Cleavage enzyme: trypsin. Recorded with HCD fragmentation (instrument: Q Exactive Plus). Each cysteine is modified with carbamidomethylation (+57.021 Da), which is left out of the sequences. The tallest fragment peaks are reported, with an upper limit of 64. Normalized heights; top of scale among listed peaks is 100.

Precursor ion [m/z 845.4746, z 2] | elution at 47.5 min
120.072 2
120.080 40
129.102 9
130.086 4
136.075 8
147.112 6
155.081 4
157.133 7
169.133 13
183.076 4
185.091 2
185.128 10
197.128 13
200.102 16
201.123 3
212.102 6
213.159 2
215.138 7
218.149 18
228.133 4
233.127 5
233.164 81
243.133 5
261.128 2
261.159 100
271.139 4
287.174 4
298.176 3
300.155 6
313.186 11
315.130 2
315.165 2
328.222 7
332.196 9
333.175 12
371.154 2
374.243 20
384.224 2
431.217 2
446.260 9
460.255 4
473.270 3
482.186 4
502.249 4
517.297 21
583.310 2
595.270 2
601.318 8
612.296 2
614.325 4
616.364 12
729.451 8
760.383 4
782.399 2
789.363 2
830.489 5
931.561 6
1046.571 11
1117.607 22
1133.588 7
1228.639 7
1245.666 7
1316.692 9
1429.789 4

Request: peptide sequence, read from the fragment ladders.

In neutral form, the 2+ precursor at m/z 845.4746 has a mass of 1688.935 Da.

y ladder, read from the C-terminal end, beginning with water plus a proton (19.018):
y1 147.112: +128.094 = K
y2 218.149: +71.037 = A
y3 333.175: +115.026 = D
y4 446.260: +113.085 = L/I
y5 517.297: +71.037 = A
y6 616.364: +99.067 = V
y7 729.451: +113.087 = L/I
y8 830.489: +101.038 = T
y10 1046.571: +216.082 = tentatively D + T, or E + S, order unknown
y11 1117.607: +71.036 = A
y12 1245.666: +128.059 = Q
y13 1316.692: +71.026 = A
y14 1429.789: +113.097 = L/I
From the end of the y ladder to the whole peptide (MH+): 260.15 = tentatively F + L/I, order unknown

The b-ion series, read from the N-terminus, with a start of 1.007 (one proton):
b2 261.159: +260.152 = tentatively F + L/I, order unknown
b3 374.243: +113.084 = L/I

Together the steps give <gap 260.152>LAQA<gap 216.082>TLVALDAK, with each open stretch written as its mass. Leu and Ile weigh the same, so both are written L.

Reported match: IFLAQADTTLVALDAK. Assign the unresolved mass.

The gap of 260.152 is IF, calculated 260.152.
The gap of 216.082 is DT, calculated 216.075.
Total: 1688.935 Da calculated, 1688.935 Da from the precursor.

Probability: 99%
Fragment matches: b2 at 261.16, a2 at 233.16, Imm-F at 120.08, y11 at 1117.61, y5 at 517.30, b3 at 374.24, y2 at 218.15, internal AQ at 200.10, internal TL-H2O at 197.13, y6 at 616.36, y3 at 333.18, internal LAQ at 313.19, y10 at 1046.57, internal LA at 185.13, internal FLA at 332.20, y4 at 446.26, y13 at 1316.69, y1-H2O at 129.10, y7 at 729.45, internal TL at 215.14, y12-NH3 at 1228.64, y12 at 1245.67, internal LA-CO at 157.13, y1 at 147.11, internal ALD at 300.16, y8 at 830.49, y14 at 1429.79, internal AQA at 271.14, y12-H2O 2+ at 614.33, y1-NH3 at 130.09, internal FLAQ at 460.26, y2-NH3 at 201.12, internal LAQA at 384.22, internal QAD at 315.13, internal LV at 213.16, y3-H2O at 315.17